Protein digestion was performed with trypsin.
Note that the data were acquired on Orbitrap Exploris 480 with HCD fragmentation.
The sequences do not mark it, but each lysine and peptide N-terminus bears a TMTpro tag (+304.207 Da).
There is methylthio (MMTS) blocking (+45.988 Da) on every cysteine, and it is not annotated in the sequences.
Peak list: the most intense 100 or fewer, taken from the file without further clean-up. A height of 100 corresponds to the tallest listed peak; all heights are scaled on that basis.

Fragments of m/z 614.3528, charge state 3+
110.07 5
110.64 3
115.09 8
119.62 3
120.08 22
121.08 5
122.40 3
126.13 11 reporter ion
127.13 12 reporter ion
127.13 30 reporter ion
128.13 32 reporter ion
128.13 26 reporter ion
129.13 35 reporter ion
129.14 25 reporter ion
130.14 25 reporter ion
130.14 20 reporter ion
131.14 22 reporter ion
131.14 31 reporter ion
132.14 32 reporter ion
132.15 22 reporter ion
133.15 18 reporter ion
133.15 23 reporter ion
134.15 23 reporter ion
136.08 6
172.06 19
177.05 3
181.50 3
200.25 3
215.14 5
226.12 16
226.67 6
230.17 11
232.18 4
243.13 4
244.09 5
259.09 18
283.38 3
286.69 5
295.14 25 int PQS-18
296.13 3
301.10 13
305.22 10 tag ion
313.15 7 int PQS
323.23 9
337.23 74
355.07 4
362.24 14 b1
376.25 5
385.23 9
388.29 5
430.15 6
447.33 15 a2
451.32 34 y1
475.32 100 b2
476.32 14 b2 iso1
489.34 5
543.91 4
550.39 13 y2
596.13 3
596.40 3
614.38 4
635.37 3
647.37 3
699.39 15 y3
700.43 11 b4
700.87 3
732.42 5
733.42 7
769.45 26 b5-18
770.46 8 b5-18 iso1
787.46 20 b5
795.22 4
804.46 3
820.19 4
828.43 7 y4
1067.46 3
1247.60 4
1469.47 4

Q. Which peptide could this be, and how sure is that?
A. GIPQSIIECVK [0.99]

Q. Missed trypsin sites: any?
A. Zero.

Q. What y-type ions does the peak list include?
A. y1, y2, y3 and y4.

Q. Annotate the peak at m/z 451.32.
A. Identity of m/z 451.32: y1 - the last residue (K), charge 1+.

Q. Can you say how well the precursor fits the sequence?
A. The calculated m/z comes out at 614.3555, for an error of -4.4 ppm.